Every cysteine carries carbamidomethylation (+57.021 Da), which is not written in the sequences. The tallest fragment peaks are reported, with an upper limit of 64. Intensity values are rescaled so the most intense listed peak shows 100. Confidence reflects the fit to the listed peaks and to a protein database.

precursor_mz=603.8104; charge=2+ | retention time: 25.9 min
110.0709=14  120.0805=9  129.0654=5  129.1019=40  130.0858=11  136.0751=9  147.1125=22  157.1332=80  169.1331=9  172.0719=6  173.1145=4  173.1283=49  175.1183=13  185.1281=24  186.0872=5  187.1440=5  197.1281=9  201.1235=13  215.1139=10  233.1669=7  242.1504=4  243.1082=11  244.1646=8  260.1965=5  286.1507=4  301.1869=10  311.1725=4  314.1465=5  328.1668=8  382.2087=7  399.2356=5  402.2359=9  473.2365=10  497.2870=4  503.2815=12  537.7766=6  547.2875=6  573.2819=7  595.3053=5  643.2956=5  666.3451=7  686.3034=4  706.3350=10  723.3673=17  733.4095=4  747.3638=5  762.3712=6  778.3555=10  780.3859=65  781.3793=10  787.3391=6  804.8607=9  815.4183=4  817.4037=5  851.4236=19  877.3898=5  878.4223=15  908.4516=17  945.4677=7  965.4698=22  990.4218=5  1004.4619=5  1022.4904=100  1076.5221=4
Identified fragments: y1+ +K = 147.1125 | y2+ +P = 244.1646 | y3+ +G = 301.1869 | y4+ +T = 402.2359 | y5+ +T = 503.2815 | y6+ +Y = 666.3451 | y7+ +G = 723.3673 | y8+ +G = 780.3859 | y9+ +A = 851.4236 | y10+ +G = 908.4516 | y11+ +G = 965.4698 | y12+ +G = 1022.4904 | b2+ +AL = 185.1281 | b3+ +G = 242.1504 | y1-H2O+ = 129.1019 | y1-NH3+ = 130.0858 | y7-NH3+ = 706.3350 | y8-H2O+ = 762.3712 | a2+ = 157.1332 | int. GA = 129.0654 | int. GGG = 172.0719 | int. GGA = 186.0872 | int. GGGA = 243.1082 | imm(Y) = 136.0751
Leading candidate: ALGGGAGGYTTGPK [99%]
Formula: C52H83N15O18
Monoisotopic mass: 1205.6041 Da
Error: +1.8 ppm
Share of listed intensity explained: 62%
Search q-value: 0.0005

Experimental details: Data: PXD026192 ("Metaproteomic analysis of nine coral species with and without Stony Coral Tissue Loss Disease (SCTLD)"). Experimental condition: organism: Meandrina meandrites; material: coral nubbin (tissue with skeleton). enzyme=trypsin. Note that the instrument was Orbitrap Fusion Lumos.